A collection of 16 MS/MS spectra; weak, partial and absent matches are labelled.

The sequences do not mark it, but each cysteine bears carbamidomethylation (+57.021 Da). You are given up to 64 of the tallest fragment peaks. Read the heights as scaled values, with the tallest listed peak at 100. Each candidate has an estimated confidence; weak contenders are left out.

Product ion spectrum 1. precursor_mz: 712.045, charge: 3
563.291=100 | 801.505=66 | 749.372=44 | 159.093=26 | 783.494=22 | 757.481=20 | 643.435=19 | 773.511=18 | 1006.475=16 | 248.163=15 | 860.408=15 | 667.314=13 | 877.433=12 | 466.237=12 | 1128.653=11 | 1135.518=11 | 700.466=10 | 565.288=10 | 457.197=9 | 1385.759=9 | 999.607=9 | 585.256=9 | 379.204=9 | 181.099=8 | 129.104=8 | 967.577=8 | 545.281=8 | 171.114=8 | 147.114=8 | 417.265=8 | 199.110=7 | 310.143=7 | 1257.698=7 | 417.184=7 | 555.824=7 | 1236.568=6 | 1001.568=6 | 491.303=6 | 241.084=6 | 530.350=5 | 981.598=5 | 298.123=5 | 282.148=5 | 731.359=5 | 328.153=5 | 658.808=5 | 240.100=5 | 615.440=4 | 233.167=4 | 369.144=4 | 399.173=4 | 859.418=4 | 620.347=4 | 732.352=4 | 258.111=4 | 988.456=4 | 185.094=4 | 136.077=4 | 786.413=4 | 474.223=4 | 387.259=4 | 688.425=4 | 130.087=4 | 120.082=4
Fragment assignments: Imm-F = 120.082, y1-H2O = 129.104, y1-NH3 = 130.087, y1 = 147.114, Imm-W = 159.093, internal-LG = 171.114, y3-H2O++ = 181.099, internal-PS = 185.094, internal-TP = 199.110, a2 = 233.167, internal-EQ-H2O = 240.100, y2 = 248.163, internal-EQ = 258.111, y5++ = 282.148, internal-PTE-H2O = 310.143, internal-PTE = 328.153, y3 = 379.204, internal-PSMT = 417.184, b3 = 417.265, internal-PTEE = 457.197, y4 = 466.237, b9-H2O++ = 491.303, b4 = 530.350, y5-H2O = 545.281, b10-H2O++ = 555.824, y5 = 563.291, internal-PTEEQ = 585.256, a5 = 615.440, b11-H2O++ = 620.347, b5 = 643.435, y11++ = 667.314, y6-H2O = 731.359, y6-NH3 = 732.352, y6 = 749.372, a7 = 773.511, b7-H2O = 783.494, b7 = 801.505, y7-NH3 = 860.408, y7 = 877.433, b9-H2O = 981.598, y8-H2O = 988.456, b9 = 999.607, y8 = 1006.475, b10 = 1128.653, y9 = 1135.518, y10 = 1236.568, b11 = 1257.698, b12 = 1385.759
Candidate: IFRLLGTPTEEQWPSMTK
Match confidence: confident
Bonds covered: 14 of 17

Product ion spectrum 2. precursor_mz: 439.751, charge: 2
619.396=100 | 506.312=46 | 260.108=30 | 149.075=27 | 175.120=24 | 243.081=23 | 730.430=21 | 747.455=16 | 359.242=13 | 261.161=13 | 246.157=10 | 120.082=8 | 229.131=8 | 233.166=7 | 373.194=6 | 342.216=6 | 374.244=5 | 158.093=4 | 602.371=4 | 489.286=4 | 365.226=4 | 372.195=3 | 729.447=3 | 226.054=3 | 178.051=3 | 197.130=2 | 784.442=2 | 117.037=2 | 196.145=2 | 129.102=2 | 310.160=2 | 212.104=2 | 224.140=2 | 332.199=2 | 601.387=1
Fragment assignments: Imm-F = 120.082, y1-NH3 = 158.093, y1 = 175.120, y2-NH3 = 229.131, internal-LF-CO = 233.166, b2-NH3 = 243.081, y2 = 246.157, b2 = 260.108, internal-LF = 261.161, internal-FLA = 332.199, y3-NH3 = 342.216, y3 = 359.242, b3 = 373.194, internal-LFL = 374.244, y4-NH3 = 489.286, y4 = 506.312, y5-NH3 = 602.371, y5 = 619.396, y6-NH3 = 730.430, y6 = 747.455
Candidate: MQLFLAR
Match confidence: confident
Bonds covered: 6 of 6

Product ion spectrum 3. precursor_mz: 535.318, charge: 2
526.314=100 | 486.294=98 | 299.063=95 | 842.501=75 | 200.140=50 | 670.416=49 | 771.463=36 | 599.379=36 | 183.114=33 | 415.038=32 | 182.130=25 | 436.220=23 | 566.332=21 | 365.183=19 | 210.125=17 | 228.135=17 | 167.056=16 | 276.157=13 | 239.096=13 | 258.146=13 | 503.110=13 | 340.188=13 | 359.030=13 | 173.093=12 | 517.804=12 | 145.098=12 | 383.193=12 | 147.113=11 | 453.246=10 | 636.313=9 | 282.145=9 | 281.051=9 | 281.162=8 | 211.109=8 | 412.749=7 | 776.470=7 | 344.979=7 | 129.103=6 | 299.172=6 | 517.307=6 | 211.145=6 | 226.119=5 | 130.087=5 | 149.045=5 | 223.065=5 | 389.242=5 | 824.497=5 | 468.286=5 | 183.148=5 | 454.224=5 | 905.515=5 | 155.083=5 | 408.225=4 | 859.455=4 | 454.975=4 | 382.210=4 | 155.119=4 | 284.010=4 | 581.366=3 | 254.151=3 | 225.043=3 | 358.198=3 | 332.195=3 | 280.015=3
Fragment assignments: y1-H2O = 129.103, y1-NH3 = 130.087, internal-AT-CO = 145.098, y1 = 147.113, internal-AT-H2O = 155.083, internal-AT = 173.093, a2 = 200.140, b2-H2O = 210.125, b2-NH3 = 211.109, internal-LP = 211.145, b2 = 228.135, y2-H2O = 258.146, y2 = 276.157, b3-H2O = 281.162, b3-NH3 = 282.145, b3 = 299.172, internal-PLE = 340.188, b4-H2O = 382.210, b4-NH3 = 383.193, y3 = 389.242, y8-H2O++ = 412.749, b5-H2O = 453.246, y4-H2O = 468.286, y4 = 486.294, precursor-H2O++ = 526.314, b6-H2O = 566.332, y5-H2O = 581.366, y5 = 599.379, y6 = 670.416, y7 = 771.463, b8-H2O = 776.470, y8-H2O = 824.497, y8 = 842.501, b9-H2O = 905.515
Candidate: QVATALPLEK
Match confidence: confident
Bonds covered: 8 of 9

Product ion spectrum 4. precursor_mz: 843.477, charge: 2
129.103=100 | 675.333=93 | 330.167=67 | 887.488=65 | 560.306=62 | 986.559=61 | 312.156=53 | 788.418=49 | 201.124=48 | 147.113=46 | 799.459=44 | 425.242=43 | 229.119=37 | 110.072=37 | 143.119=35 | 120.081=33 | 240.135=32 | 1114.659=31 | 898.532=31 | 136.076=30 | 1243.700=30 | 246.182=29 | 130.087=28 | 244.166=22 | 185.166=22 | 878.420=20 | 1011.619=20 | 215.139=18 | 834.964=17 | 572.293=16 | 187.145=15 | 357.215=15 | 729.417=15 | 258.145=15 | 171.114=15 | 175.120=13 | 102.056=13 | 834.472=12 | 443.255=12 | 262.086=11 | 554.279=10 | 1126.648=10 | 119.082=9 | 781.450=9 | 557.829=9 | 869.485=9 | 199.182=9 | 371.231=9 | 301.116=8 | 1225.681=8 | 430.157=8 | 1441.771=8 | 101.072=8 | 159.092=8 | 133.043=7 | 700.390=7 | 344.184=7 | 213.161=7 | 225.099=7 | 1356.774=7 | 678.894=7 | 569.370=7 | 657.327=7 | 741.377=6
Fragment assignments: Imm-Q = 101.072, Imm-E = 102.056, y1-H2O = 129.103, y1-NH3 = 130.087, y1 = 147.113, internal-VI-CO = 185.166, internal-LT-CO = 187.145, a2 = 201.124, internal-VI = 213.161, internal-LT = 215.139, b2 = 229.119, internal-EK-H2O = 240.135, y2 = 246.182, internal-EK = 258.145, internal-N[+0.9840]GQ = 301.116, b3-H2O = 312.156, b3 = 330.167, internal-TIE = 344.184, y3-H2O = 357.215, internal-IEK = 371.231, b4-H2O = 425.242, internal-N[+0.9840]GQE = 430.157, b4 = 443.255, b5-H2O = 554.279, y10++ = 557.829, y5 = 560.306, b5 = 572.293, y6-H2O = 657.327, y6 = 675.333, y12++ = 678.894, b6 = 700.390, y13++ = 729.417, b7-H2O = 781.450, y7 = 788.418, b7 = 799.459, precursor-H2O++ = 834.472, precursor-NH3++ = 834.964, y8-H2O = 869.485, y8 = 887.488, b8 = 898.532, y9 = 986.559, b9 = 1011.619, y10 = 1114.659, b10 = 1126.648, y11-H2O = 1225.681, y11 = 1243.700, y12 = 1356.774
Candidate: DLTIEKVVIN[+0.9840]GQEVK
Match confidence: confident
Bonds covered: 11 of 14

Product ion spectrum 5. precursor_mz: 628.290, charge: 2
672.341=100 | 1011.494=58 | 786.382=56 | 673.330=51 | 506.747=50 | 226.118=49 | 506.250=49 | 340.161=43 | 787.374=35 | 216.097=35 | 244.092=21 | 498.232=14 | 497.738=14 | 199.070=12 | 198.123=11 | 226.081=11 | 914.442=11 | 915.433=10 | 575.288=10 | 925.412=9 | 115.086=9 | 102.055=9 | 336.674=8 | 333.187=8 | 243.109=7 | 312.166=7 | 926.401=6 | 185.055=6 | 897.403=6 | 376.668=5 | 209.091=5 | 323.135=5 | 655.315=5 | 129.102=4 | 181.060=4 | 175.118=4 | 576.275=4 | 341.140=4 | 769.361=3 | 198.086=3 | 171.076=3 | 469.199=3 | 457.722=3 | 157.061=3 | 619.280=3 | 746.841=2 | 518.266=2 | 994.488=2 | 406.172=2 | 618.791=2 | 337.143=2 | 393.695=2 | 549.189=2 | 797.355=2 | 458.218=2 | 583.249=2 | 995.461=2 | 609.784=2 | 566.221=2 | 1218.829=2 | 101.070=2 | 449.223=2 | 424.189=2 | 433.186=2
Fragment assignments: Imm-Q = 101.070, Imm-E = 102.055, y1 = 175.118, internal-PQ-CO = 198.123, a2 = 216.097, b2-H2O = 226.081, internal-PQ = 226.118, internal-QN = 243.109, b2 = 244.092, b3-H2O = 323.135, y3 = 333.187, y7++ = 336.674, internal-PQN = 340.161, y8++ = 393.695, y9++ = 457.722, b4 = 469.199, y10-NH3++ = 497.738, internal-PGANSA = 498.232, y10++ = 506.250, y5 = 518.266, b5-NH3 = 566.221, y6 = 575.288, b5 = 583.249, precursor-H2O++ = 618.791, precursor-NH3++ = 619.280, y7-NH3 = 655.315, y7 = 672.341, y8-NH3 = 769.361, y8 = 786.382, y9 = 914.442, y10 = 1011.494
Candidate: NEPQNPGANSAR picked at isotope +1
Match confidence: fairly confident
Bonds covered: 8 of 11

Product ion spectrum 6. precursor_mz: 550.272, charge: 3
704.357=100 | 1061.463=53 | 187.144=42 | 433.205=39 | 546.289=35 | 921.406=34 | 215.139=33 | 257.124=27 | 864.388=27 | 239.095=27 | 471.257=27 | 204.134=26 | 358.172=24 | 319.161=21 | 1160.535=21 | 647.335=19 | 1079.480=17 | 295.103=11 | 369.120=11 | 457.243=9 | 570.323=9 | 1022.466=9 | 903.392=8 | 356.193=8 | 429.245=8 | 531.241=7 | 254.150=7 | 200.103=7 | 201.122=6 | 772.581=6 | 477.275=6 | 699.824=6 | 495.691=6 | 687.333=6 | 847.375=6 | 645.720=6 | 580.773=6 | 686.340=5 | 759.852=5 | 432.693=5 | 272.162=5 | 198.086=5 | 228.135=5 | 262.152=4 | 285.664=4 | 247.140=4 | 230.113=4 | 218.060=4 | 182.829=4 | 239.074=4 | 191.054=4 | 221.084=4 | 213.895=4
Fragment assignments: a2 = 187.144, internal-AQ = 200.103, y2 = 204.134, b2 = 215.139, internal-GC = 218.060, internal-QV = 228.135, internal-TGA = 230.113, b3-H2O = 254.150, internal-GAQ = 257.124, b3 = 272.162, y3 = 319.161, internal-GAQV = 356.193, internal-TGAQ = 358.172, y8++ = 432.693, y4 = 433.205, b5 = 471.257, y11-H2O++ = 531.241, y5 = 546.289, b6 = 570.323, y12-H2O++ = 580.773, y6 = 647.335, y7-H2O = 686.340, y7-NH3 = 687.333, y7 = 704.357, y16-NH3++ = 759.852, y8 = 864.388, y9-H2O = 903.392, y9 = 921.406, y10 = 1022.466, y11-H2O = 1061.463, y11 = 1079.480, y12-H2O = 1160.535
Candidate: ITGAQVGTGCGTLNDGK
Match confidence: confident
Bonds covered: 13 of 16

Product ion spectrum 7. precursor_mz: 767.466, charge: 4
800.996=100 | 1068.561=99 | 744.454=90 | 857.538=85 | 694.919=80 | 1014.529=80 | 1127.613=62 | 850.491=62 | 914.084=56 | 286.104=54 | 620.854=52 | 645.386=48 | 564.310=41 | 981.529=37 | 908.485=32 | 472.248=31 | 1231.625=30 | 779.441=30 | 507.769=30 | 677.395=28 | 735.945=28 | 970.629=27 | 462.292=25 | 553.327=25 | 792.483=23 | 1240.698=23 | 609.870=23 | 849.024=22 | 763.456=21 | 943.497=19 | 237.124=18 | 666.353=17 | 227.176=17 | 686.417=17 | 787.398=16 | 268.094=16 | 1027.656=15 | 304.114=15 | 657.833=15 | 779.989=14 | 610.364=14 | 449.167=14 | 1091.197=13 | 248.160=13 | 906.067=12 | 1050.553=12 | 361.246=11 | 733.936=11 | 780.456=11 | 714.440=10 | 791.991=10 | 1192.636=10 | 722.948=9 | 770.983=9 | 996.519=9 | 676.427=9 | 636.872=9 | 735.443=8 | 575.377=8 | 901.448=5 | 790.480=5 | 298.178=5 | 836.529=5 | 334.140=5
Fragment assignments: internal-LL = 227.176, b3 = 298.178, y9++ = 553.327, y10++ = 609.870, y11-NH3++ = 636.872, y11++ = 645.386, y12-NH3++ = 686.417, y12++ = 694.919, y13-NH3++ = 735.945, y13++ = 744.454, b8 = 787.398, y14-NH3++ = 792.483, y14++ = 800.996, y15-NH3++ = 849.024, y15++ = 857.538, y16++ = 914.084, b10 = 943.497, y17++ = 970.629, b11-H2O = 996.519, b11 = 1014.529, y20++ = 1091.197, b12 = 1127.613, b13 = 1240.698
Candidate: IPSIATGM[+15.9949]VGALLLLLVVALGIGLFMRRR
Match confidence: fairly confident
Other candidates: PISIATGM[+15.9949]VGALLLLLVVALGIGLFMRRR (doubtful)
These differ by one swap of neighbours.
Bonds covered: 14 of 28

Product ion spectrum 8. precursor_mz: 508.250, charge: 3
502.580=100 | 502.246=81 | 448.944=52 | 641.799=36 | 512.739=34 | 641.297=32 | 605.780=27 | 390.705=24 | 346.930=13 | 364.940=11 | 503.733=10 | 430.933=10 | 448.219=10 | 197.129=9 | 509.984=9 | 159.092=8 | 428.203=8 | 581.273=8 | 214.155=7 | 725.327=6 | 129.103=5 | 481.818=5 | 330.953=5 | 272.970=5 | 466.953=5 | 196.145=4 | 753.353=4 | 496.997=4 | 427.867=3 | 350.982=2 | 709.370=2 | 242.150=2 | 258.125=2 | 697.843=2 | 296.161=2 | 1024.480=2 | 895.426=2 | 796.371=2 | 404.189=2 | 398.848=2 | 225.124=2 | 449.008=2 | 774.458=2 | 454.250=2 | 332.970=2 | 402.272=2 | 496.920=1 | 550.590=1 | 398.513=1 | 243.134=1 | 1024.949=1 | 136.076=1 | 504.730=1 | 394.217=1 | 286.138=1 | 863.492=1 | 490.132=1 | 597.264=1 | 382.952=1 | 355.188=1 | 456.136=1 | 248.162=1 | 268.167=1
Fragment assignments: Imm-Y = 136.076, Imm-W = 159.092, a2 = 214.155, b2-NH3 = 225.124, b2 = 242.150, internal-AW = 258.125, b3-NH3 = 296.161, y5++ = 355.188, y6++ = 390.705, y9+++ = 404.189, y10+++ = 427.867, y7++ = 448.219, precursor-H2O+++ = 502.246, precursor-NH3+++ = 502.580, y8-H2O++ = 503.733, y8++ = 512.739, y4 = 581.273, y9-NH3++ = 597.264, y9++ = 605.780, y10++ = 641.297, y10++ iso1 = 641.799, y11++ = 697.843, y5 = 709.370, b6-H2O = 725.327, b7-H2O = 796.371, y7 = 895.426, y8 = 1024.480
Candidate: QLAWEDAKENYR
Match confidence: confident
Bonds covered: 8 of 11

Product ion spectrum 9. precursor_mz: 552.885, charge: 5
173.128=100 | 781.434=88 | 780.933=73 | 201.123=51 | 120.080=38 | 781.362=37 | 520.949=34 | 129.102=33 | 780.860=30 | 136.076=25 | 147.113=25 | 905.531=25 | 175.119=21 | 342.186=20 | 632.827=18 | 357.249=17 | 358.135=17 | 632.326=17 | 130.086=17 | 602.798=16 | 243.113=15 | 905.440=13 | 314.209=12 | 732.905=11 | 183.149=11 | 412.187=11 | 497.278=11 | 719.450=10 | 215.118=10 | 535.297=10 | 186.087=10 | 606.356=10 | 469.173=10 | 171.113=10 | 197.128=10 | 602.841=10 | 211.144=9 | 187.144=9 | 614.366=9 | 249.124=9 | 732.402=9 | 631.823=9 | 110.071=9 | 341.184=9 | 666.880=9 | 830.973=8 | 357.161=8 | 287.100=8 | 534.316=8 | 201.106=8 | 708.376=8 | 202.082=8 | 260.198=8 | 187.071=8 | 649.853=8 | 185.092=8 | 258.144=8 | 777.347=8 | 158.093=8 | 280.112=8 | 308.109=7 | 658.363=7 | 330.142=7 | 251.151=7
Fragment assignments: Imm-H = 110.071, y1-H2O = 129.102, y1-NH3 = 130.086, y1 = 147.113, a2 = 173.128, b2 = 201.123, y2 = 260.198, internal-GDN = 287.100, b3 = 314.209, internal-PMQ = 357.161, y3 = 357.249, internal-GDNA = 358.135, b5-H2O = 497.278, y13+++ = 520.949, y10++ = 602.841
Candidate: SLLSNVEGDNAVPMQHNNRPTQPLK picked at isotope +1
Match confidence: fairly confident
Bonds covered: 7 of 24

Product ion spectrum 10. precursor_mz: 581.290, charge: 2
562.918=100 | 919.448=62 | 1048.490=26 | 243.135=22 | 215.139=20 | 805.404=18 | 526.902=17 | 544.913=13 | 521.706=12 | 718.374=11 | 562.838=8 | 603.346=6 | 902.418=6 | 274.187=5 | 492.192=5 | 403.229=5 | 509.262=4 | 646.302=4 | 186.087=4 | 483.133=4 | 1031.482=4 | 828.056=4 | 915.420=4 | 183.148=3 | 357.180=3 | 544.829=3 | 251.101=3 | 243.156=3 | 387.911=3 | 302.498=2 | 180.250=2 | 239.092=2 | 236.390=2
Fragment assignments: a2 = 215.139, b2 = 243.135, y2 = 274.187, b3 = 357.180, y3 = 403.229, y5 = 603.346, y6 = 718.374, y7 = 805.404, y8-NH3 = 902.418, y8 = 919.448, y9 = 1048.490
Candidate: IENSDSLEVR
Match confidence: confident
Bonds covered: 7 of 9

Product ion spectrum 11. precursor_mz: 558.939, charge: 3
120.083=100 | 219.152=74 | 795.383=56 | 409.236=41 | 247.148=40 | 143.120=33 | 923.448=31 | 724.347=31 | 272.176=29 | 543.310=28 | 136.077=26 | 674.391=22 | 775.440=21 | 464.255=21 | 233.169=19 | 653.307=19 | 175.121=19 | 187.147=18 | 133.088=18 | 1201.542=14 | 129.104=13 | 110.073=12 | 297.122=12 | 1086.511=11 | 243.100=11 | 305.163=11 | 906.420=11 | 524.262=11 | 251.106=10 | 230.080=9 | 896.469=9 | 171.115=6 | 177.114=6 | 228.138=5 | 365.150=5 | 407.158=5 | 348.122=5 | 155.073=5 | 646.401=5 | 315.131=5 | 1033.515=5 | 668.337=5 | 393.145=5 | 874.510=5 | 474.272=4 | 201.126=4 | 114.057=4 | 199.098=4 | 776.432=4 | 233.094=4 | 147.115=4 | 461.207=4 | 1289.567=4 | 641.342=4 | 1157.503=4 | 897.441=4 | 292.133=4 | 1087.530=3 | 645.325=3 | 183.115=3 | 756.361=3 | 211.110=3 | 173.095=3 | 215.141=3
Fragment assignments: Imm-H = 110.073, Imm-F = 120.083, Imm-Y = 136.077, y1 = 175.121, a2 = 219.152, internal-LN = 228.138, internal-NN[+0.9840] = 230.080, b2 = 247.148, y2 = 272.176, internal-YQ = 292.133, internal-NN[+0.9840]Y = 393.145, y3 = 409.236, b4 = 474.272, y4 = 524.262, y5 = 653.307, y6 = 724.347, y7 = 795.383, y8-NH3 = 906.420, y8 = 923.448, y9 = 1086.511, y10 = 1201.542
Candidate: VFLNN[+0.9840]YQAAEDHPR
Match confidence: fairly confident
Other candidates: VFLN[+0.9840]NYQAAEDHPR (doubtful)
Same sequence; the site is what is uncertain.
Bonds covered: 11 of 13

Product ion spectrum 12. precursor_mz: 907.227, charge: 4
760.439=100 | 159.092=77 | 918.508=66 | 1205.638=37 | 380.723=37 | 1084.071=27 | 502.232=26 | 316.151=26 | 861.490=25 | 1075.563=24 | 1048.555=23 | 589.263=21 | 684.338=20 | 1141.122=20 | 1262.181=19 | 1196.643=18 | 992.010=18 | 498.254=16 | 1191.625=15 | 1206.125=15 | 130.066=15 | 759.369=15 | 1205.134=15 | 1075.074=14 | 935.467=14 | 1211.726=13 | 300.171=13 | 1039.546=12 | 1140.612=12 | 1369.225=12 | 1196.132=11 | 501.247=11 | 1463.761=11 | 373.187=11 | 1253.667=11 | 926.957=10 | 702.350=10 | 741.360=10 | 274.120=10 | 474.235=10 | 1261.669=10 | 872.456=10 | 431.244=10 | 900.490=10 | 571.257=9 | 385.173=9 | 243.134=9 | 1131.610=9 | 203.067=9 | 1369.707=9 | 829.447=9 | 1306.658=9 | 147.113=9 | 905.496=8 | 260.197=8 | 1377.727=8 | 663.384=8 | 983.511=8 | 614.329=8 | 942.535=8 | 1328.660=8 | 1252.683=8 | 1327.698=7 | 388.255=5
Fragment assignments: y1 = 147.113, Imm-W = 159.092, b2 = 203.067, internal-IE = 243.134, y2 = 260.197, internal-WS = 274.120, internal-IW = 300.171, b3 = 316.151, internal-PFQ = 373.187, y6++ = 380.723, y3 = 388.255, y7++ = 431.244, a4 = 474.235, internal-PFQQ = 501.247, b4 = 502.232, b5-H2O = 571.257, b5 = 589.263, internal-PFQQL = 614.329, y5 = 663.384, b6-H2O = 684.338, b6 = 702.350, b7-H2O = 741.360, b7 = 759.369, y6 = 760.439, y7 = 861.490, b8 = 872.456, y8-H2O = 900.490, y8 = 918.508, y15-NH3++ = 926.957, y15++ = 935.467, y16-NH3++ = 983.511, y16++ = 992.010, y17-H2O++ = 1039.546, y17++ = 1048.555, y18-H2O++ = 1075.074, y18-NH3++ = 1075.563, y18++ = 1084.071, y19-H2O++ = 1131.610, y19++ = 1140.612, y19++ iso1 = 1141.122, y10 = 1191.625, y20-H2O++ = 1196.132, y20-H2O++ iso1 = 1196.643, y20++ = 1205.134, y20++ iso1 = 1205.638, y21-H2O++ = 1252.683, b22++ = 1261.669, b22++ iso1 = 1262.181, y11 = 1306.658, b12-H2O = 1328.660, y23-NH3++ = 1369.225, y23++ = 1377.727
Candidate: SDIWSLGITMIELAILRFPYDSWGTPFQQLK
Match confidence: confident
Bonds covered: 23 of 30

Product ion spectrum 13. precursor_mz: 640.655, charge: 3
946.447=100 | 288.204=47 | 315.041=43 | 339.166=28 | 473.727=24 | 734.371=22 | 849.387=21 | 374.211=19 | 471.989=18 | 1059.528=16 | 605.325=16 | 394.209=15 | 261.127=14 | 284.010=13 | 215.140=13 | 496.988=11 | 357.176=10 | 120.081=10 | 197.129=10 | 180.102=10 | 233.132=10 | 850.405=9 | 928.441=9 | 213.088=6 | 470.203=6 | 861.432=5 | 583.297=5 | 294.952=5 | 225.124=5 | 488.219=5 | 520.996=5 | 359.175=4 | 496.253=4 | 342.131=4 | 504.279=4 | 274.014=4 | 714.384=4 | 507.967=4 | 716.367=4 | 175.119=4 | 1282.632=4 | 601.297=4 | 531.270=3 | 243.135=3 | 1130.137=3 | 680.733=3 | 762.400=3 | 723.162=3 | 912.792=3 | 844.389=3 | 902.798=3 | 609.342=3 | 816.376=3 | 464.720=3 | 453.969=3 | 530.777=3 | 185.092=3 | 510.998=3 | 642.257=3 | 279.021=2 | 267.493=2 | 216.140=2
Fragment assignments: y1 = 175.119, internal-PD-CO = 185.092, internal-PD = 213.088, a2 = 215.140, b2-H2O = 225.124, internal-IM[+15.9949]-CO = 233.132, b2 = 243.135, internal-IM[+15.9949] = 261.127, y2 = 288.204, b3-H2O = 339.166, internal-PDE = 342.131, b3 = 357.176, y6-NH3++ = 359.175, internal-IIM[+15.9949] = 374.211, y8-H2O++ = 464.720, b4-H2O = 470.203, y8++ = 473.727, b4 = 488.219, y4 = 504.279, b5-H2O = 583.297, b5 = 601.297, y5 = 605.325, b6 = 714.384, y6-H2O = 716.367, y6 = 734.371, b7-NH3 = 844.389, y7 = 849.387, b7 = 861.432, y8-H2O = 928.441, y8 = 946.447, y9 = 1059.528
Candidate: ELNMIIM[+15.9949]LPDETTDLR
Match confidence: confident
Bonds covered: 13 of 15

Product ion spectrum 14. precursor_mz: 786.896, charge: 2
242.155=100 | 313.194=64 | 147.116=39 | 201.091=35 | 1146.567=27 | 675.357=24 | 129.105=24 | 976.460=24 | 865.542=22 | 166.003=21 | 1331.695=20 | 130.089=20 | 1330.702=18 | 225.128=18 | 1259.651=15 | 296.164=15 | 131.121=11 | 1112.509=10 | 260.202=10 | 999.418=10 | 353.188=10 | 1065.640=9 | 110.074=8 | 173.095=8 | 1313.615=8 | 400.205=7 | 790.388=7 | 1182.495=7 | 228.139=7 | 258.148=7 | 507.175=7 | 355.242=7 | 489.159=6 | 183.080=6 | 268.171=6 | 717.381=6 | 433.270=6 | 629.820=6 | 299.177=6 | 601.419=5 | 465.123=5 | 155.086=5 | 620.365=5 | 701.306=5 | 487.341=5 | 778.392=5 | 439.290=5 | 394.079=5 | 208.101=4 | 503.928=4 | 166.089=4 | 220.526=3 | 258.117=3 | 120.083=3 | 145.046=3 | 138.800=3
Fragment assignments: y2-H2O = 258.148, b3-NH3 = 296.164, y5 = 675.357, y6 = 790.388, y11 = 1259.651, y12-NH3 = 1313.615
Candidate: IQALGLGEDWNVEK picked at isotope +1
Match confidence: tentative

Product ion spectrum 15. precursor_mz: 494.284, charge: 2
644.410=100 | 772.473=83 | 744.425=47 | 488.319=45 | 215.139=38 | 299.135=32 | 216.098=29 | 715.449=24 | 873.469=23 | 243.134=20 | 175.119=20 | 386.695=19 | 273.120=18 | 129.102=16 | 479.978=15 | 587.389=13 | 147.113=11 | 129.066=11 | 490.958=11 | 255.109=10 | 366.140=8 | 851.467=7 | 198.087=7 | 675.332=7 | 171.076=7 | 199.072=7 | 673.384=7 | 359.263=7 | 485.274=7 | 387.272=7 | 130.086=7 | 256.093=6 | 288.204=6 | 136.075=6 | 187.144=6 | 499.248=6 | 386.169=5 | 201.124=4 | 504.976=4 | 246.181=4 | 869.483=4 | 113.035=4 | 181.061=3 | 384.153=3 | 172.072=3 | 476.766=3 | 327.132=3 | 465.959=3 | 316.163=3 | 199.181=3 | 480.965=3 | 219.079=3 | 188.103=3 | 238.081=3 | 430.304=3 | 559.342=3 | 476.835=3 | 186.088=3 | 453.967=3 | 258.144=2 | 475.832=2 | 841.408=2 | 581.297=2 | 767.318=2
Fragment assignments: internal-GA = 129.066, internal-NG = 172.072, y1 = 175.119, internal-GAG = 186.088, a2 = 188.103, b2-H2O = 198.087, b2-NH3 = 199.072, internal-VT = 201.124, b2 = 216.098, b3-H2O = 255.109, b3-NH3 = 256.093, internal-GVT = 258.144, b3 = 273.120, y2 = 288.204, b4-NH3 = 327.132, b5-NH3 = 384.153, y3 = 387.272, precursor-H2O++ = 485.274, y4 = 488.319, y5 = 587.389, y6 = 644.410, y7 = 715.449, y8 = 772.473, y9-NH3 = 869.483
Candidate: TNGAGVTVLR
Match confidence: confident
Bonds covered: 8 of 9

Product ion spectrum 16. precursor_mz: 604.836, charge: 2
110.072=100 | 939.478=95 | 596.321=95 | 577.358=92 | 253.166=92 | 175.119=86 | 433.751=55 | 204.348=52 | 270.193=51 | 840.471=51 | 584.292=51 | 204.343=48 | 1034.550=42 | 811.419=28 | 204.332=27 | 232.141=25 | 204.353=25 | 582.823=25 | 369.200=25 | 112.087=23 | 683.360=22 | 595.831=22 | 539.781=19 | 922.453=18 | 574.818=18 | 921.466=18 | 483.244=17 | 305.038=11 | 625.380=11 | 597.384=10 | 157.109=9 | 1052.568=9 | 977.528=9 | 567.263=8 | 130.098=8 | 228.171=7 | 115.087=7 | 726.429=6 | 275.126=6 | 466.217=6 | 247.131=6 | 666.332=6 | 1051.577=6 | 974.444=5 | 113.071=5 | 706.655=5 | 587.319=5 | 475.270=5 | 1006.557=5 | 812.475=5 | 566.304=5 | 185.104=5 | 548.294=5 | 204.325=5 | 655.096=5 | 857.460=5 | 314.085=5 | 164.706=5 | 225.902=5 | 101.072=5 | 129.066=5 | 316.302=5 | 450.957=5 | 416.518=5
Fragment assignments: Imm-Q = 101.072, Imm-H = 110.072, Imm-R-NH3 = 112.087, y1-H2O = 157.109, y1 = 175.119, y2 = 232.141, b2-NH3 = 253.166, b2 = 270.193, y3 = 369.200, y4-NH3 = 466.217, y4 = 483.244, y9-NH3++ = 539.781, y9++ = 548.294, y5-NH3 = 567.263, y5 = 584.292, precursor-H2O++ = 595.831, precursor-NH3++ = 596.321, a5 = 597.384, b5 = 625.380, y6-NH3 = 666.332, y6 = 683.360, b6 = 726.429, y7 = 811.419, a7 = 812.475, b7 = 840.471, y8-H2O = 921.466, y8-NH3 = 922.453, y8 = 939.478, b8 = 977.528, a9 = 1006.557, b9 = 1034.550
Candidate: LRQQVTNHGR
Match confidence: confident
Bonds covered: 9 of 9

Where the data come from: Sample source (organism): Homo sapiens. The protein sample was treated with trypsin for digestion. Fragmentation technique: HCD.